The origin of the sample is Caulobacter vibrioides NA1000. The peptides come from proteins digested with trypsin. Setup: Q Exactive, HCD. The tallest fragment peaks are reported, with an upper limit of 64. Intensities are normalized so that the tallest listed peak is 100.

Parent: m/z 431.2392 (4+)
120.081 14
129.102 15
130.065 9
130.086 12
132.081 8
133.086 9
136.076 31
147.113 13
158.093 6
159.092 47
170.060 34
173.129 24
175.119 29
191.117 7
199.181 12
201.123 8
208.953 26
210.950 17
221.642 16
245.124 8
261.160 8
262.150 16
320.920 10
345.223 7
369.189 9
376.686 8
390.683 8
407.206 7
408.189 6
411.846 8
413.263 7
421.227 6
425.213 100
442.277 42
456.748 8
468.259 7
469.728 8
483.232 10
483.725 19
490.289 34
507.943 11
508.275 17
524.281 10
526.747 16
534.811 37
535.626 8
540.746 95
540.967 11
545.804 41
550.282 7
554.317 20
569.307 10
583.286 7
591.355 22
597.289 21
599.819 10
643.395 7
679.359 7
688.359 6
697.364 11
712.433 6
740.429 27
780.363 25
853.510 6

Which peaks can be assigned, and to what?
mz,ion
147.113,y1 +K
421.227,y6++
456.748,y7++ +A
507.943,y12+++
540.967,y13+++ +V
201.123,b2 +TV
569.307,b5 +RPD
697.364,b6 +Q
129.102,y1-H2O
130.086,y1-NH3
679.359,b6-H2O
173.129,a2
120.081,F immonium
136.076,Y immonium
508.275,y12+++ iso1

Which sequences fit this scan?
TVRPDQLAFRDLYK, very high, 99%

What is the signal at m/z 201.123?
Identity of m/z 201.123: b2 - the first 2 residues (TV), charge 1+.

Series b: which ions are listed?
b2, b5 and b6.

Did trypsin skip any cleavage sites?
1 missed: after R10.